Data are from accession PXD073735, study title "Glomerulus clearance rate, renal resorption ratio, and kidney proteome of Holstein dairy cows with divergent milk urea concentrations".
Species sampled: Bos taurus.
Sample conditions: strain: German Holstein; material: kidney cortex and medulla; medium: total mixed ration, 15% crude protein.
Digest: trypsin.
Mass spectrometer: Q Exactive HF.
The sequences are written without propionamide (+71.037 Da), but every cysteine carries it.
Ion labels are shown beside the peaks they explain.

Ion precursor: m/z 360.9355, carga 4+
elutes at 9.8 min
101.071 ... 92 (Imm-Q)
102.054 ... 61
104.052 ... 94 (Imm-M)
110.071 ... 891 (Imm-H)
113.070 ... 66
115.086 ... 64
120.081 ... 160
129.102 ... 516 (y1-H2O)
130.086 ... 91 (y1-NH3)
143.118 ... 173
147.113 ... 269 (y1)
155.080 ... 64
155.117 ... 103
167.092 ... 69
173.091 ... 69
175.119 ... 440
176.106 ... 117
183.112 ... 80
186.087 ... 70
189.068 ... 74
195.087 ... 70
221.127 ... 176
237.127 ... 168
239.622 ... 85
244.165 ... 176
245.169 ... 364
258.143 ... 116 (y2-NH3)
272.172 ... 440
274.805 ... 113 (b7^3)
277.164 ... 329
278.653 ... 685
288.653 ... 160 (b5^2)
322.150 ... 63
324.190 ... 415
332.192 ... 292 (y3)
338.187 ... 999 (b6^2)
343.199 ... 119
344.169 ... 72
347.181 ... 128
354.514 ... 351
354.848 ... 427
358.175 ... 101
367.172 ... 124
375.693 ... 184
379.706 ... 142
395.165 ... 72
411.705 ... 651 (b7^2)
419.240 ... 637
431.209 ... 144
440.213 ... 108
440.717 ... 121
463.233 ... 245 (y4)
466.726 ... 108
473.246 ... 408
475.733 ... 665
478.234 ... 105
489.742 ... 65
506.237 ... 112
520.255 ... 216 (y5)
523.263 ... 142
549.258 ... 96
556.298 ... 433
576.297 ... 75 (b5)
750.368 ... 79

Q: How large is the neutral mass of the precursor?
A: It comes to 1439.713 Da, via (m/z − 1.00728) × 4.

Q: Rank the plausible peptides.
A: PRHQGVM[Oxidation]VGMGQK
Match confidence: high, 99%
Could also be: none

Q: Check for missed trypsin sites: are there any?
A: No cut occurred after R2, so the count is 1.

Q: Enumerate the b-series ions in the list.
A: b5, b6 and b7.